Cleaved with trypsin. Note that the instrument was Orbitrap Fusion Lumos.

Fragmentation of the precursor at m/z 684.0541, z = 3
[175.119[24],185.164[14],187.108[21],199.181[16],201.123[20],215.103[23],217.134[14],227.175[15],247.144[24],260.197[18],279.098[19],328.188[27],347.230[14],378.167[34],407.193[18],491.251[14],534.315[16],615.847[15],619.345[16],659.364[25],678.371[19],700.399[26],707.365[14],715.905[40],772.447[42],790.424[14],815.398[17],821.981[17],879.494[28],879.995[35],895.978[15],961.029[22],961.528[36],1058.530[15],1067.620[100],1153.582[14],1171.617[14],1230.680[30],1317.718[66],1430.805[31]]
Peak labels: -
Call: no reliable match